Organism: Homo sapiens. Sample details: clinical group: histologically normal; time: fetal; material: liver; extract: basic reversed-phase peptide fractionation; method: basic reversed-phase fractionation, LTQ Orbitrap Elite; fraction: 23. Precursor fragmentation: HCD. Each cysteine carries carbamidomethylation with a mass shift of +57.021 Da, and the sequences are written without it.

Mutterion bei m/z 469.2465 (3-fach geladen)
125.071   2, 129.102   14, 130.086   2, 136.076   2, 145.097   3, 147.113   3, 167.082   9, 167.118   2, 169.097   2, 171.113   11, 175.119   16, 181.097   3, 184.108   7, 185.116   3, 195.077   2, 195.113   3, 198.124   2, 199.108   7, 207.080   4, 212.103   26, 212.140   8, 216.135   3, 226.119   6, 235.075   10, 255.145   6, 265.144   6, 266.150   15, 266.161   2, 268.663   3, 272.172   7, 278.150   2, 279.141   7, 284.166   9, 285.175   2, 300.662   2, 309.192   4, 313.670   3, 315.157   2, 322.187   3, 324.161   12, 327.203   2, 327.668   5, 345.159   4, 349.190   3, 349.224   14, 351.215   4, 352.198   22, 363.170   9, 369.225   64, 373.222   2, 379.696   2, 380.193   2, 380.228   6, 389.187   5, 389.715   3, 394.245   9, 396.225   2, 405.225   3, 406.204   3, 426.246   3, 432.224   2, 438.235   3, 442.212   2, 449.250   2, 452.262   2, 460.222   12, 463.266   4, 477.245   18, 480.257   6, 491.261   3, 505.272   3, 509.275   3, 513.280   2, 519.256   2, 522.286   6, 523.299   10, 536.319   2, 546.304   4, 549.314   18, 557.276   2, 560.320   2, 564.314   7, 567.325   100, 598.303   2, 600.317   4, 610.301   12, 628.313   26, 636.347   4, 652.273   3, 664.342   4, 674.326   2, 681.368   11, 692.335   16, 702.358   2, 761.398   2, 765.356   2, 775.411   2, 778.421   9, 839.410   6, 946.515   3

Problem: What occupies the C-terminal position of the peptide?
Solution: Arginine (R)

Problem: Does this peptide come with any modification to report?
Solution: Yes, oxidation on M1.

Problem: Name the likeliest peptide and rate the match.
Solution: M[+15.9949]SKPPAPNPTPPR
Estimated probability: 99%

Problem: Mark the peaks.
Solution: 567.33 y5, 369.23 y3, 628.31 b6, 212.10 int PN, 352.20 y3-NH3, 477.25 int PPAPN, 549.31 y5-H2O, 175.12 y1, 266.15 int PPA, 610.30 b6-H2O, 460.22 b4, 171.11 int PT-CO, 681.37 y6, 235.08 b2, 394.25 int KPPA, 778.42 y7, 284.17 y5²⁺, 363.17 b3, 184.11 int PN-CO, 279.14 b5²⁺, 564.31 b6-CH4SO, 199.11 int PT, 272.17 y2, 522.29 y10²⁺, 255.15 y2-NH3, 839.41 b8, 345.16 b3-H2O, 664.34 y6-NH3, 351.22 y3-H2O, 600.32 a6, 207.08 a2, 195.11 int PP, 389.72 y7²⁺, 181.10 int PT-H2O, 946.52 y9, 216.14 int SK, 185.12 y3²⁺, 442.21 b4-H2O, 167.12 int PP-CO, 519.26 b10²⁺, 198.12 int SK-H2O, 169.10 int PA, 775.41 b8-CH4SO, 513.28 y10-H2O²⁺, 452.26 y4-H2O, 432.22 a4, 761.40 y7-NH3, 380.19 int PAPN, 396.23 b4-CH4SO, 557.28 b5

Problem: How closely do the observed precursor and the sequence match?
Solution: The theoretical value, m/z 469.2467, yields a relative error of -0.5 ppm.

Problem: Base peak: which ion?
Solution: For m/z 567.325, the assignment is y5: the last 5 residues (PTPPR), charge 1+.